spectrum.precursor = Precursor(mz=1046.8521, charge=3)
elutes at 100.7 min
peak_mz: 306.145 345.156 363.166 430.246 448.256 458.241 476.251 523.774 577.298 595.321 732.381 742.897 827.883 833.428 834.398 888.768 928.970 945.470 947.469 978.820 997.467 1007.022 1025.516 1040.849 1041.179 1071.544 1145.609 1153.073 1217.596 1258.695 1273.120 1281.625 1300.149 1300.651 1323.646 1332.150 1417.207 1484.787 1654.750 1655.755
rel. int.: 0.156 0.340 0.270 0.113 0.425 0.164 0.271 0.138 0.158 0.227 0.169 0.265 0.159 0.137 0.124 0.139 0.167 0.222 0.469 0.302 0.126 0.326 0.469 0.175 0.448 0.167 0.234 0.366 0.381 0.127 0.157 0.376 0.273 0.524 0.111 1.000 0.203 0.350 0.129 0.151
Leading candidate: GFTGITQEYERPQM(+15.99)PELVVNTHGYTVR
Estimated confidence: near certain
Molecular formula: C138H212N38O44S
Monoisotopic mass: 3137.5240 Da
Precursor mass error: +3.3 ppm
Bond coverage: 18 of 26
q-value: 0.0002
Measured neutral mass: 3137.534 Da
Residues whose order the peaks leave open: G1-F2, P12-M14, P15-E16, G23-R27
Matched peaks: 595.32 -> y5 | 732.38 -> y6 | 833.43 -> y7 | 947.47 -> y8 | 523.77 -> y9++ | 1145.61 -> y10 | 1258.70 -> y11 | 1484.79 -> y13 | 742.90 -> y13++ | 928.97 -> y16++ | 1007.02 -> y17++ | 1071.54 -> y18++ | 1153.07 -> y19++ | 1217.60 -> y20++ | 1281.63 -> y21++ | 1332.15 -> y22++ | 1417.21 -> y24++ | 978.82 -> y25+++ | 306.15 -> b3 | 363.17 -> b4 | 476.25 -> b5 | 577.30 -> b6 | 834.40 -> b8 | 997.47 -> b9 | 1654.75 -> b14 | 827.88 -> b14++ | 1273.12 -> y21-NH3++ | 1300.15 -> y22-CH4SO++ | 1323.65 -> y22-NH3++ | 345.16 -> b4-H2O | 458.24 -> b5-H2O | 448.26 -> a5 | 1025.52 -> precursor-CH4SO+++ | 1040.85 -> precursor-H2O+++ | 1041.18 -> precursor-NH3+++ | 1300.65 -> y22-CH4SO++ 13C | 1655.76 -> b14 13C

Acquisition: Species: Drosophila melanogaster. Sample conditions: strain: S2R+; material: cells; silac mix: Hakai knockdown (heavy) vs lacZ control knockdown (light), forward. Proteolytic enzyme: trypsin. How were the spectra acquired? On Q Exactive Plus, using HCD.